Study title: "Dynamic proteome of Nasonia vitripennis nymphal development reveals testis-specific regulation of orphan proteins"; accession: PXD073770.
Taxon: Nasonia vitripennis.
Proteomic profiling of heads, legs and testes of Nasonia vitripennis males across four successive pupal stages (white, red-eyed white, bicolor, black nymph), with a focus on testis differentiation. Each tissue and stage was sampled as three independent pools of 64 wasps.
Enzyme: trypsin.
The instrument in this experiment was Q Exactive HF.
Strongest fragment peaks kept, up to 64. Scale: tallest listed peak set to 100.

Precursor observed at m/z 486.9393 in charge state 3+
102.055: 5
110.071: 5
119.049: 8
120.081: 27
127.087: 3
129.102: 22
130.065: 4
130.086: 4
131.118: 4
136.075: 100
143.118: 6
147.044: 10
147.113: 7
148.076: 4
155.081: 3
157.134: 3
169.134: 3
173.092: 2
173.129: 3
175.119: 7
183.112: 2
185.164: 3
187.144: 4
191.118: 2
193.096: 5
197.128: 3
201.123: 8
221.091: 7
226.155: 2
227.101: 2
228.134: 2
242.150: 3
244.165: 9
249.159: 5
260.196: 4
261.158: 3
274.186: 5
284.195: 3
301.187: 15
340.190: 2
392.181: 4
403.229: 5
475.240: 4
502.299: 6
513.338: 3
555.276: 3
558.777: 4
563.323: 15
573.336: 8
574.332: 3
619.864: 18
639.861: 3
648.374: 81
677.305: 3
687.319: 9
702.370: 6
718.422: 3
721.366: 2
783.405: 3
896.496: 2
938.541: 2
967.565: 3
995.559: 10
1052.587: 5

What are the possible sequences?
YGLNNIRDLVGPK
Est. probability: 99%

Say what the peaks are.
mz,ion
147.113,y1
244.165,y2
301.187,y3
513.338,y5
563.323,y10 2+
619.864,y11 2+
648.374,y12 2+
221.091,b2
129.102,y1-H2O
130.086,y1-NH3
226.155,y2-H2O
639.861,y12-NH3 2+
193.096,a2
127.087,internal GP-CO
155.081,internal GP
228.134,internal LN
136.075,Y immonium

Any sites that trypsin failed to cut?
The missed-cleavage count is 1, with no cut after R7.

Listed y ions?
y1, y2, y3, y5, y10, y11 and y12.

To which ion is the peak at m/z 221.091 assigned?
That's b2 at m/z 221.091, in other words the first 2 residues (YG), charge 1+.